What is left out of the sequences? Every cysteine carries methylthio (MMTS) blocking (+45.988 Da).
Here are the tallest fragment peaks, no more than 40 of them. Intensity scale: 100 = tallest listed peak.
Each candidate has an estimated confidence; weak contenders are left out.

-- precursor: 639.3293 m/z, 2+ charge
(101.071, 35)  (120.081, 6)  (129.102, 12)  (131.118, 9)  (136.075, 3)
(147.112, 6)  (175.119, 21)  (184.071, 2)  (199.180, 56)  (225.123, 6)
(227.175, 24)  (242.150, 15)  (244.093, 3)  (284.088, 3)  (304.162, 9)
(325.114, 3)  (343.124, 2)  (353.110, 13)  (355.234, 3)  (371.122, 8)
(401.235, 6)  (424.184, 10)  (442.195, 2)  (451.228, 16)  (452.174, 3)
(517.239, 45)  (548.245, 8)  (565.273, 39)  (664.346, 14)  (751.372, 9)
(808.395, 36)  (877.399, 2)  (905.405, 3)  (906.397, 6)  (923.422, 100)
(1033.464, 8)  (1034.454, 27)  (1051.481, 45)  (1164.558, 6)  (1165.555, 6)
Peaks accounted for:
- 101.071: imm. Q
- 120.081: imm. F
- 175.119: y1
- 199.180: a2
- 227.175: b2
- 242.150: LQ internal
- 244.093: QN(+0.98) internal
- 304.162: y2
- 355.234: b3
- 451.228: y3
- 517.239: y9-H2O(2+)
- 548.245: y4-NH3
- 565.273: y4
- 664.346: y5
- 751.372: y6
- 808.395: y7
- 905.405: y8-H2O
- 906.397: y8-NH3
- 923.422: y8
- 1033.464: y9-H2O
- 1034.454: y9-NH3
- 1051.481: y9
- 1164.558: y10
- 1165.555: y10 13C
Sequence: ILQN(+0.98)GSVNFER - near certain
Modifications: deamidation on N4
Molecular formula: C55H88N16O19
Precursor error: +2.3 ppm
Protein match: Alpha-1,3/1,6-mannosyltransferase ALG2 (ALG2, P43636)
Organism: Saccharomyces cerevisiae
Observed mass: 1276.644 Da

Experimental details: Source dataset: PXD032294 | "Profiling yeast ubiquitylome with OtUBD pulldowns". This sample is of Saccharomyces cerevisiae origin. Digestion protease: trypsin. For these measurements the instrument was Q Exactive.